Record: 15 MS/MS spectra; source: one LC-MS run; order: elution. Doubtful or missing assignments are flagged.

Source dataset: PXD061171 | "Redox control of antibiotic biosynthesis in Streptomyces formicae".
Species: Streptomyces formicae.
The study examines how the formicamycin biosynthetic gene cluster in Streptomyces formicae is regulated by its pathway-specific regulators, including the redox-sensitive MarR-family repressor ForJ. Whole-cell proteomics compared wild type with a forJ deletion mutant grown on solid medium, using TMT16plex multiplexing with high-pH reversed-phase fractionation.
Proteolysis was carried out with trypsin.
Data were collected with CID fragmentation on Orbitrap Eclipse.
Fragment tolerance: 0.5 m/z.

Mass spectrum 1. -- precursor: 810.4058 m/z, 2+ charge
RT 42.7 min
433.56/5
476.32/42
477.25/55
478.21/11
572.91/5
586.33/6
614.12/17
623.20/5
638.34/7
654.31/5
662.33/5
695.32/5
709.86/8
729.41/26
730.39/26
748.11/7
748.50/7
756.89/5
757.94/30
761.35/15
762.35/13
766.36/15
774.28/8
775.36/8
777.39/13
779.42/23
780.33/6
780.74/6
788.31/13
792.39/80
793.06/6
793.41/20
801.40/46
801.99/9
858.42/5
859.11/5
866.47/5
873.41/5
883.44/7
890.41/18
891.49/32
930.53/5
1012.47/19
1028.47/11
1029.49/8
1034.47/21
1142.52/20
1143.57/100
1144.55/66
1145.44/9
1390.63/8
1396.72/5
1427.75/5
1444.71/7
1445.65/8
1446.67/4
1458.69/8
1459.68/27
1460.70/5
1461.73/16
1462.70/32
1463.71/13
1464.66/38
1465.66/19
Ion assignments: no assignments
Best match: no confident match

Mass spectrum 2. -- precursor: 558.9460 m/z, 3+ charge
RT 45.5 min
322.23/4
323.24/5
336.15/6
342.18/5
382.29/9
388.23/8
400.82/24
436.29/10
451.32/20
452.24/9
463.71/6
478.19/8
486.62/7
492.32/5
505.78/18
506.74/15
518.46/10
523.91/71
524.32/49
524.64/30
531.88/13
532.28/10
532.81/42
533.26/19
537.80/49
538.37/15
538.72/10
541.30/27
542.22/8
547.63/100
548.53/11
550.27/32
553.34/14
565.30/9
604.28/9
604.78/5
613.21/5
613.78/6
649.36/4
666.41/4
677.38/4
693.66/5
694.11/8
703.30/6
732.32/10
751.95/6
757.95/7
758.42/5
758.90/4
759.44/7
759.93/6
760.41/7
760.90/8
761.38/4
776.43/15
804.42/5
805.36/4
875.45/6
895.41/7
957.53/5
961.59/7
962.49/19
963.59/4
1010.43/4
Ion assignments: 322.23 y2 +M[+15.9949]R, 703.30 y5 +FYA, 804.42 y6 +T, 875.45 y7 +A, 400.82 b5++, 436.29 b6++ +A, 677.38 b10++
Best match: [+304.2071]-TAGHEATFYAM[+15.9949]R
Confidence: 0.40

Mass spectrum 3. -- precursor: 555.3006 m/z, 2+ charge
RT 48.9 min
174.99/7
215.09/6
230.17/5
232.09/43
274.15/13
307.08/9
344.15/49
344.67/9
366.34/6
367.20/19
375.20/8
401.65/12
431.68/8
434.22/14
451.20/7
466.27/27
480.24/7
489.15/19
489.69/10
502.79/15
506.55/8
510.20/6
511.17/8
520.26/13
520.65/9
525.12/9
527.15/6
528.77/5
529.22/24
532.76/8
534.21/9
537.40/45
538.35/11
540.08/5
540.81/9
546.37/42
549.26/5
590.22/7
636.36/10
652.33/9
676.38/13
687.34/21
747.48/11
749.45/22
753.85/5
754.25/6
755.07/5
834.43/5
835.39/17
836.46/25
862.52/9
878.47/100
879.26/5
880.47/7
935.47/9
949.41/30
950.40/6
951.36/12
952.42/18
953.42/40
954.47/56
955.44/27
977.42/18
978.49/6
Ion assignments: 174.99 y1 +R, 232.09 y2 +G, 676.38 y6, 434.22 b1 +[+304.2071]-E, 636.36 b3 +AM, 749.45 b4 +L, 878.47 b5 +E, 935.47 b6 +G, 215.09 y2-NH3, 344.15 y3-NH3, 546.37 prec-H2O++
Best match: [+304.2071]-EAMLEGR
Confidence: 0.55

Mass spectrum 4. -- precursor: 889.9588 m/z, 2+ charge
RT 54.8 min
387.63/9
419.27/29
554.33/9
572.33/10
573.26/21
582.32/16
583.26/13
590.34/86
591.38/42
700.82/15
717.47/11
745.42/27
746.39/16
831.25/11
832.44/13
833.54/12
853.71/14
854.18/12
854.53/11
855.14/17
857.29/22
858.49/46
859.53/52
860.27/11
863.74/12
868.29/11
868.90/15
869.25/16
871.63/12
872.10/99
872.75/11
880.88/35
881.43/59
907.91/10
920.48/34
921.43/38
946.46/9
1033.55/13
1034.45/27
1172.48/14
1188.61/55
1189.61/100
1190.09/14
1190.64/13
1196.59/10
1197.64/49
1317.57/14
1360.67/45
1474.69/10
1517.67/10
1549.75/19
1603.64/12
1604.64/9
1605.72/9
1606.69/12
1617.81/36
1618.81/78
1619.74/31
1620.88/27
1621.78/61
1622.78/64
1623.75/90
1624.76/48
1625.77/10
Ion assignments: no assignments
Best match: no reliable match

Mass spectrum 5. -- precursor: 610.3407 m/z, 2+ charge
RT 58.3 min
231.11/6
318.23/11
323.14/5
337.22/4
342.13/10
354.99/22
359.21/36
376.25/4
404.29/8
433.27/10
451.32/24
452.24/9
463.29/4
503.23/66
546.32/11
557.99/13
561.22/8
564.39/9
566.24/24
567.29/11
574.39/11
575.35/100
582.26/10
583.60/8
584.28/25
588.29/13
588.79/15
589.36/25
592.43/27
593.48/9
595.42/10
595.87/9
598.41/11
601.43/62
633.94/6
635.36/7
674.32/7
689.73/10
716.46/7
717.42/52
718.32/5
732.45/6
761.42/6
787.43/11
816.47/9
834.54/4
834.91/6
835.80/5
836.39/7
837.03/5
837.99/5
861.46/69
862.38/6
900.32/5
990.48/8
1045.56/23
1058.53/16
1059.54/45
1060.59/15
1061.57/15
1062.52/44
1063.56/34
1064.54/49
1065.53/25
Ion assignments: 359.21 y3 +PSR, 674.32 y5 +WE, 787.43 y6 +I, 433.27 b1 +[+304.2071]-Q, 546.32 b2 +I, 732.45 b3 +W, 861.46 b4 +E, 1045.56 b6 +PS, 342.13 y3-NH3, 601.43 prec-H2O++, 862.38 b4 M+1
Best match: [+304.2071]-QIWEPSR
Confidence: 0.55

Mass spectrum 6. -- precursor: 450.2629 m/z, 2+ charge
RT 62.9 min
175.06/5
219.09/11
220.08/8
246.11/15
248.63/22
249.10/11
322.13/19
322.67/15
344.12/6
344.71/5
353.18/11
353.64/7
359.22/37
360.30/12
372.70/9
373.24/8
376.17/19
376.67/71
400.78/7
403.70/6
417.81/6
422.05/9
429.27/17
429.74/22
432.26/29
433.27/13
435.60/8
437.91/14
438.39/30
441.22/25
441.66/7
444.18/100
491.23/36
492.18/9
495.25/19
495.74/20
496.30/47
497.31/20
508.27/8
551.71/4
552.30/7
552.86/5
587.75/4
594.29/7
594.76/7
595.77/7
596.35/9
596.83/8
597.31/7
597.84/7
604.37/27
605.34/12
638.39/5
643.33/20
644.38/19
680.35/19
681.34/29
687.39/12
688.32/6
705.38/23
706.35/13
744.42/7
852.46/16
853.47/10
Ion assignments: no assignments
Best match: none found

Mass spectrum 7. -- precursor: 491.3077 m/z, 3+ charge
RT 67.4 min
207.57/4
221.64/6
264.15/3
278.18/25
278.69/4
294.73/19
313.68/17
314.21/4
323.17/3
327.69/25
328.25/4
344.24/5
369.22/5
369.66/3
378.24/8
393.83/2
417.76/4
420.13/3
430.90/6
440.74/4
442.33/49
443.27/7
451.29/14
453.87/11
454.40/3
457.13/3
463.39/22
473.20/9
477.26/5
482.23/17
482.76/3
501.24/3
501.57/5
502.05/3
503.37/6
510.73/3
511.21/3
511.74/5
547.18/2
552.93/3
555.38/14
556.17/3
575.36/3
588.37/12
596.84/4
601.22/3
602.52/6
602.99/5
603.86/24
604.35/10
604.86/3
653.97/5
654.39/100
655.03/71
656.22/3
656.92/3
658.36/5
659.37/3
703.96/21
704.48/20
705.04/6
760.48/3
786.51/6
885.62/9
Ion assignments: no assignments
Best match: not identified

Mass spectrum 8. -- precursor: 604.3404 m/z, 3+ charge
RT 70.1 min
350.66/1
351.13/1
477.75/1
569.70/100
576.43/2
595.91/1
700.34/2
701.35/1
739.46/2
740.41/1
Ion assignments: no assignments
Best match: unassigned

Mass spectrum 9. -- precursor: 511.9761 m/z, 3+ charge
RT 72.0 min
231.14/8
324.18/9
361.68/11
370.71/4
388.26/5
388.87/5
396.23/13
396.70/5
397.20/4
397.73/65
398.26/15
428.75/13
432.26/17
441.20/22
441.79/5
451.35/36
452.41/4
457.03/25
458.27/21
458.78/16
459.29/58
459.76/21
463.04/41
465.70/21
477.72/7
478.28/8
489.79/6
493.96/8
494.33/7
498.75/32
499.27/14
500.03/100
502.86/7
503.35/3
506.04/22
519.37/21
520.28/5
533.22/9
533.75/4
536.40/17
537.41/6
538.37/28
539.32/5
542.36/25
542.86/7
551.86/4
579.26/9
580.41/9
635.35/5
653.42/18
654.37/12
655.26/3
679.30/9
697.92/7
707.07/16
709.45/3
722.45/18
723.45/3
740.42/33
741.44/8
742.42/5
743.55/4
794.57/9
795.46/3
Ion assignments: 451.35 y1 +K[+304.2071], 538.37 y2 +S, 740.42 y4 +TT, 370.71 y4++, 503.35 b2 +[+304.2071]-VV, 794.57 b5 +YAG, 397.73 b5++, 498.75 b7++ +TT, 542.36 b8++ +S, 506.04 prec-H2O+++, 452.41 y1 M+1, 539.32 y2 M+1, 741.44 y4 M+1, 795.46 b5 M+1
Best match: [+304.2071]-VVYAGTTSK[+304.2071]
Confidence: 0.50

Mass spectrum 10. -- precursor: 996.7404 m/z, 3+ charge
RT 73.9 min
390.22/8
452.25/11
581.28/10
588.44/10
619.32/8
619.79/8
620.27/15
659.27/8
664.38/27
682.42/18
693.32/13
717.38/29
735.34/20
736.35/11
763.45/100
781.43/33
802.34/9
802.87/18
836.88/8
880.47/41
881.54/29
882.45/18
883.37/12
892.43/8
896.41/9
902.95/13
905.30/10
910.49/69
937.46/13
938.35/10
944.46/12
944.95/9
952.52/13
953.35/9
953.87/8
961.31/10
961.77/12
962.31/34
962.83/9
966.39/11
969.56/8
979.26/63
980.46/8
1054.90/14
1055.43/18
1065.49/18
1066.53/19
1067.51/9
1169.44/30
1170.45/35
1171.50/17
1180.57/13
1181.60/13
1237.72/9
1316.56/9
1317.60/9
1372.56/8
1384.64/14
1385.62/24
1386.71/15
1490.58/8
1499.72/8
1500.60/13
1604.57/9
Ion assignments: no assignments
Best match: unidentified

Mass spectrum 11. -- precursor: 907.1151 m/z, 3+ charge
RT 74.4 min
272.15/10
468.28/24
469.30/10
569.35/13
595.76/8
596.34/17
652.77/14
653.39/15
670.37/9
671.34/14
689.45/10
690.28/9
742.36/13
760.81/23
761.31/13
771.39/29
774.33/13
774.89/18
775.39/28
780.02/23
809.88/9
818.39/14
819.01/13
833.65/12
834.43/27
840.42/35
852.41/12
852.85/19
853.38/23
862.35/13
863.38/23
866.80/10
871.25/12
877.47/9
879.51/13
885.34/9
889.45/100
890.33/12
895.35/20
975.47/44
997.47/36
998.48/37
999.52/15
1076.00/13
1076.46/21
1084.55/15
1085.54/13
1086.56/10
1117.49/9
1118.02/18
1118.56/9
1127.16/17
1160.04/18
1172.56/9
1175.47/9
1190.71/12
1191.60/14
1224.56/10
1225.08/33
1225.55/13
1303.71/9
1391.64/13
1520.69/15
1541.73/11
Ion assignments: no assignments
Best match: no confident match

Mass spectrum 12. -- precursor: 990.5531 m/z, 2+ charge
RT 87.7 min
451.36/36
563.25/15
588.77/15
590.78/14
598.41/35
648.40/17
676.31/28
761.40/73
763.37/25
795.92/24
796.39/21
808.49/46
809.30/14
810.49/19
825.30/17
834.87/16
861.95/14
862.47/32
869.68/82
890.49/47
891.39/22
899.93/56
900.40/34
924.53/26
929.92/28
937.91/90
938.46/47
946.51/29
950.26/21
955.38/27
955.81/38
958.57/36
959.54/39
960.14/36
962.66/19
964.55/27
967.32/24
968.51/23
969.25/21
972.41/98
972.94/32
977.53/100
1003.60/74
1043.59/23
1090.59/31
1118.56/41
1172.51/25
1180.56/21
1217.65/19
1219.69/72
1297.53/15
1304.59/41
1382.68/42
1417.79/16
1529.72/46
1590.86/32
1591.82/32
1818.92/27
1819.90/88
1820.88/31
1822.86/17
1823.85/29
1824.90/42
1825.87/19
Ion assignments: no assignments
Best match: no confident match

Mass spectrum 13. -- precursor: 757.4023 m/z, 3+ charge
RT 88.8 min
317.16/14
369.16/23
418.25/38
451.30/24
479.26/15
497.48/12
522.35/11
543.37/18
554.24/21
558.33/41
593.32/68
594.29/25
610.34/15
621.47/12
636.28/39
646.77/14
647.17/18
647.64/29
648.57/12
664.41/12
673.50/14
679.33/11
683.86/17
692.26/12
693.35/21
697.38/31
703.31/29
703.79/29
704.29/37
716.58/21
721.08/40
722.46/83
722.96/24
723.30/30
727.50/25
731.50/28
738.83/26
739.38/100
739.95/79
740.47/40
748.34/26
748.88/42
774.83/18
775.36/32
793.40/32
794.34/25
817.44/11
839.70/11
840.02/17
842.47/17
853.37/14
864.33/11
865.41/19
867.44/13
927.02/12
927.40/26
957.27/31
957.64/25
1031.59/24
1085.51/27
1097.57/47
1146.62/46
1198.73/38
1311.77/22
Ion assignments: 864.33 y6, 774.83 y13++, 610.34 b3 +[+304.2071]-M[+15.9949]AS, 704.29 b11++, 497.48 y7++ or b7++
Best match: [+304.2071]-M[+15.9949]ASLNVGNLGEYLREQR
Confidence: 0.35
Alternative assignments: [+304.2071]-TQMTQVLGELAAEPTGYR isolated at M+1 (prob. 0.15)

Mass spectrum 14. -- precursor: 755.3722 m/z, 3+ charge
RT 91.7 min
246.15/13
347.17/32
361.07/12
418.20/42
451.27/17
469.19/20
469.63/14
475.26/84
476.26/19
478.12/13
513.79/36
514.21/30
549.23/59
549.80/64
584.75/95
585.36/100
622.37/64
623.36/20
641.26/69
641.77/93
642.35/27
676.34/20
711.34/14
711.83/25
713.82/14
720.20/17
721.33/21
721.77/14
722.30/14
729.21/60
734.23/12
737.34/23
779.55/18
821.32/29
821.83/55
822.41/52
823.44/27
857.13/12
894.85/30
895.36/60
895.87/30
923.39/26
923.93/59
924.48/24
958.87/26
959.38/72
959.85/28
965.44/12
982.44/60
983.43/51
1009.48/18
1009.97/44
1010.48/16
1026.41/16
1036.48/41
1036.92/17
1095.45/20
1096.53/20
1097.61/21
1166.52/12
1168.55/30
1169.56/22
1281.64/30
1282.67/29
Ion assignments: 246.15 y2 +AR, 347.17 y3 +T, 418.20 y4 +A, 475.26 y5 +G, 622.37 y6 +F, 822.41 y8 +AE, 982.44 y9 +C[+57.0215], 1095.45 y10 +L, 1166.52 y11 +A, 549.23 b2 +[+304.2071]-ED, 1026.41 b7, 1097.61 b8 +A, 1168.55 b9 +A, 584.75 b9++, 1281.64 b10 +L, 641.77 b10++, 721.33 b11++ +C[+57.0215], 821.83 b13++ +AE, 895.36 b14++ +F, 923.93 b15++ +G, 959.38 b16++ +A, 1009.97 b17++ +T, 965.44 y9-NH3, 476.26 y5 M+1, 623.36 y6 M+1, 823.44 y8 M+1, 1169.56 b9 M+1, 1282.67 b10 M+1
Best match: [+304.2071]-EDFSTAAAALC[+57.0215]AEFGATAR isolated at M+1
Confidence: 0.90
Molecular formula: C91[13C]7H152N24[15N]2O33S
Matched intensity: 54%
Order taken from the database: E1-D2, F3-A7, A12-E13, A18-R19

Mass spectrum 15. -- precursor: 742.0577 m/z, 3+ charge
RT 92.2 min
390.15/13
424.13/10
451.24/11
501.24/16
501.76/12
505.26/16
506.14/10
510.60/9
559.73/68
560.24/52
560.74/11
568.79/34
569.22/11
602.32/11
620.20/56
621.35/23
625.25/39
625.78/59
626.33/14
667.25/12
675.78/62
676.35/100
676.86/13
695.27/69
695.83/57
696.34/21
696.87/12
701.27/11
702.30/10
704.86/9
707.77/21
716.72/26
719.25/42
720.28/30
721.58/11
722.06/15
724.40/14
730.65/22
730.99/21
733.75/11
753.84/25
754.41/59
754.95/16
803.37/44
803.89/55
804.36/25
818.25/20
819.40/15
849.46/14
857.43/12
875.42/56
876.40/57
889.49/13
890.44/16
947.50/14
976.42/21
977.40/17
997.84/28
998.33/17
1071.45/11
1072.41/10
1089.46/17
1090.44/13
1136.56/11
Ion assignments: 620.20 y5, 875.42 y8 +SPA, 976.42 y9 +T, 1089.46 y10 +L, 695.27 y12++ +NW, 568.79 b6++, 625.25 b7++ +L, 675.78 b8++ +T, 719.25 b9++ +S, 803.37 b11++ +PA, 602.32 y5-H2O, 621.35 y5 M+1, 1090.44 y10 M+1
Best match: [+304.2071]-QFVRNWLTSPASGWDR
Confidence: 0.65